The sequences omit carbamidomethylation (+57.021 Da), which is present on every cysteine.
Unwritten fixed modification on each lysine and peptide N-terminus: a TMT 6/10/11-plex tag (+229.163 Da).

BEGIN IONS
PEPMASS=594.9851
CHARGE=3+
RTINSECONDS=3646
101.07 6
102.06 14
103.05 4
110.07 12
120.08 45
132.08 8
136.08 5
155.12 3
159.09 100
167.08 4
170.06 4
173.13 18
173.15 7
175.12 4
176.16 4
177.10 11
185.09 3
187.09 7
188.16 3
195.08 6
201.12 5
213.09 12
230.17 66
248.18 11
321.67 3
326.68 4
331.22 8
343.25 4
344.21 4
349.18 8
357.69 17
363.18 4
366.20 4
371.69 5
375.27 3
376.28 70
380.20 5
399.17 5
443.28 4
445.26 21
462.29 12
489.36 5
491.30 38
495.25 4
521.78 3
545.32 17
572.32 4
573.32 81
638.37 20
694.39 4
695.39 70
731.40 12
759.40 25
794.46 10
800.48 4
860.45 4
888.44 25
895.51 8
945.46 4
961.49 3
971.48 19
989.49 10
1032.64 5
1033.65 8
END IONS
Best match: TNQWETVGFDK
Est. probability: 99%
PTMs: only the fixed ones; Chemical formula: C75[13C]8H125N17[15N]2O24; Monoisotopic mass: 1781.9354 Da; Backbone bonds with an ion: 10 of 10; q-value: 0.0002; Precursor neutral mass: 1781.933 Da
Ions assigned:
m/z 101.07: immonium Q
m/z 102.06: immonium E
m/z 120.08: immonium F
m/z 159.09: immonium W
m/z 173.13: int TV-CO
m/z 201.12: int TV
m/z 230.17: cleaved tag
m/z 331.22: b1
m/z 376.28: y1
m/z 445.26: b2
m/z 491.30: y2
m/z 545.32: a3
m/z 573.32: b3
m/z 638.37: y3
m/z 695.39: y4
m/z 731.40: a4
m/z 759.40: b4
m/z 794.46: y5
m/z 860.45: a5
m/z 888.44: b5
m/z 895.51: y6
m/z 961.49: a6
m/z 971.48: b6-H2O
m/z 989.49: b6

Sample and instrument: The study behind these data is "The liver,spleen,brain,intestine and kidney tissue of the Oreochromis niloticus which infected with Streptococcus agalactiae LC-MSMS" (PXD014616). This sample is of Oreochromis niloticus niloticus origin. Experimental condition: fraction: 10. The peptides result from digestion with trypsin. Spectra from Q Exactive, fragmentation method HCD.